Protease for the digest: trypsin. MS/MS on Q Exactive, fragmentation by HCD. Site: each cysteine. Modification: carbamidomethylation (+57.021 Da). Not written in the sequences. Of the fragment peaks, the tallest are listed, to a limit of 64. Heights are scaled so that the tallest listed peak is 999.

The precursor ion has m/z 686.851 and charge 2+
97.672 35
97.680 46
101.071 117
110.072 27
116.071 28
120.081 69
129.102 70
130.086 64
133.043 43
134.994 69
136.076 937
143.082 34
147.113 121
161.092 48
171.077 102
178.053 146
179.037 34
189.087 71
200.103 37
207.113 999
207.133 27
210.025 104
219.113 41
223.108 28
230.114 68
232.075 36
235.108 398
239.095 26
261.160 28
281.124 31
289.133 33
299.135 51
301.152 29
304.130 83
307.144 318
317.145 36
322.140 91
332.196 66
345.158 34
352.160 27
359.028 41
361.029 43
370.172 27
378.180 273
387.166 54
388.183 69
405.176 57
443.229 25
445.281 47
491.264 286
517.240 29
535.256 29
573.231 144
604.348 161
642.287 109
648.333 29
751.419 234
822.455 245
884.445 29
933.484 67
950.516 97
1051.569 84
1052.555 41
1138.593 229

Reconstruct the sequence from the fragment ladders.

The precursor has m/z 686.851 and charge 2+, which gives a neutral mass of 1371.687 Da.

We read the y series from the C-terminus, starting from water plus a proton (19.018):
y1 147.113: +128.095 = K
y2 307.144: +160.031 = C(+57.02)
y3 378.180: +71.036 = A
y4 491.264: +113.084 = L/I
y5 604.348: +113.084 = L/I
y6 751.419: +147.071 = F
y7 822.455: +71.036 = A
y8 950.516: +128.061 = Q
y9 1051.569: +101.053 = T
y10 1138.593: +87.024 = S
Gap from the last y ion to MH+: 234.10 = perhaps A + Y, or F + S, or H + P (order unknown)

b ions in order from the N-terminus, measured from a proton (1.007):
b2 235.108: +234.101 = perhaps A + Y, or F + S, or H + P (order unknown)
b3 322.140: +87.032 = S

Putting the steps together: {234.101}STQAFLLACK. This is not a full sequence. L is written for L/I.

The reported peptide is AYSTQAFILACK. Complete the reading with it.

The gap of 234.101 is AY, calculated 234.100.
The peptide's calculated mass is 1371.686 Da.

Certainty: 0.99
Explained peaks: 207.113 -> a2; 136.076 -> immonium Y; 235.108 -> b2; 307.144 -> y2; 491.264 -> y4; 378.180 -> y3; 822.455 -> y7; 751.419 -> y6; 1138.593 -> y10; 604.348 -> y5; 147.113 -> y1; 101.071 -> immonium Q; 171.077 -> internal ST-H2O; 950.516 -> y8; 322.140 -> b3; 1051.569 -> y9; 304.130 -> b3-H2O; 189.087 -> internal ST; 129.102 -> y1-H2O; 120.081 -> immonium F; 388.183 -> internal STQA; 230.114 -> internal TQ; 933.484 -> y8-NH3; 332.196 -> internal AFI; 130.086 -> y1-NH3; 405.176 -> b4-H2O; 299.135 -> internal STQ-H2O; 161.092 -> internal ST-CO; 445.281 -> internal AFIL; 133.043 -> immonium C(cam); 219.113 -> internal AF; 200.103 -> internal QA; 232.075 -> internal AC; 317.145 -> internal STQ; 345.158 -> internal LAC; 289.133 -> y2-H2O; 301.152 -> internal TQA; 261.160 -> internal FI